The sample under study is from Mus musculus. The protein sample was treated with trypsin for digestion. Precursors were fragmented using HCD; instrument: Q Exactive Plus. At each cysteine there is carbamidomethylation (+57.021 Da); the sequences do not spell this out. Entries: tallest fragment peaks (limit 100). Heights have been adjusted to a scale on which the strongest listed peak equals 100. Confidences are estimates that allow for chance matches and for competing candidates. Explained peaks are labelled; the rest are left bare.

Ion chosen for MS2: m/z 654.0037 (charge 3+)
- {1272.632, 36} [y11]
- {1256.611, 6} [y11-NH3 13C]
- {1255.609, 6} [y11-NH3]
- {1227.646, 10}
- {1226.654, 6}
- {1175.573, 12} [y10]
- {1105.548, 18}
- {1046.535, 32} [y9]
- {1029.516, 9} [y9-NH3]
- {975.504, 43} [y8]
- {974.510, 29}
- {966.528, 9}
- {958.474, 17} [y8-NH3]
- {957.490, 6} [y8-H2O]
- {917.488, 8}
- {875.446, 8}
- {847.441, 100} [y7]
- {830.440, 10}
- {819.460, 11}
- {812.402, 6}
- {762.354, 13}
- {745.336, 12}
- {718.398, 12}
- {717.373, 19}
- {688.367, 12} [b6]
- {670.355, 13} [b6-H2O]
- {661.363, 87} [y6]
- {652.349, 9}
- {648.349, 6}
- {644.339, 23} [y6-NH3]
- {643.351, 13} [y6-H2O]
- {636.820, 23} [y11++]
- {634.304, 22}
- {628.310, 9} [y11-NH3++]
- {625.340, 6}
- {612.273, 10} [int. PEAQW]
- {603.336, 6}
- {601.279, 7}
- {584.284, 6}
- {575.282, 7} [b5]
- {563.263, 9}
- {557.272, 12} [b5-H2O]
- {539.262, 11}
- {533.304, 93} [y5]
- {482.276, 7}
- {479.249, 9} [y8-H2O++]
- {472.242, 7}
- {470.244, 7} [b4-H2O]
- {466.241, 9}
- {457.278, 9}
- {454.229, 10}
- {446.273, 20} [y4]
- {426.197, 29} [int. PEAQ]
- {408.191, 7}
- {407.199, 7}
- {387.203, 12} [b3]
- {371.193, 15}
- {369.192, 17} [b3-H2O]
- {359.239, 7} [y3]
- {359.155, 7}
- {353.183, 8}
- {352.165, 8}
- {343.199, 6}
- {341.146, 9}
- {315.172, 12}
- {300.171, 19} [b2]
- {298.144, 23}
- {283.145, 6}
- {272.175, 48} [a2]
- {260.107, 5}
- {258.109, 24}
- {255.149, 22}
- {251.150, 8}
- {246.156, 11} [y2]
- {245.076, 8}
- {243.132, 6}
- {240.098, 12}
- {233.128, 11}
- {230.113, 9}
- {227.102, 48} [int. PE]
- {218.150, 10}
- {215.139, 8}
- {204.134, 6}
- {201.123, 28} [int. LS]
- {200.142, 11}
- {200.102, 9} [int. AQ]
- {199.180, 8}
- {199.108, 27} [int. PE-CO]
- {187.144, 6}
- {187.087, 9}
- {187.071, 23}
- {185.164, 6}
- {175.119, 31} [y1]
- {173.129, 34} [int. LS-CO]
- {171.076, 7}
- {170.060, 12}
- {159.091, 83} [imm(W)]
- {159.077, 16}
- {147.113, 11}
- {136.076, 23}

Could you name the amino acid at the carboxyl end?
R, that is, arginine.

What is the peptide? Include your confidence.
WLSTSIPEAQWQSSLAR
Certainty: very high

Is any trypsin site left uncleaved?
Missed cleavages: none.

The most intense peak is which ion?
m/z 847.441, ion y7, the last 7 residues (WQSSLAR), charge 1+.

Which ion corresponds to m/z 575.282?
m/z 575.282 is labelled b5, which refers to the first 5 residues (WLSTS), charge 1+.

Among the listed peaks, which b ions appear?
b2, b3, b5 and b6.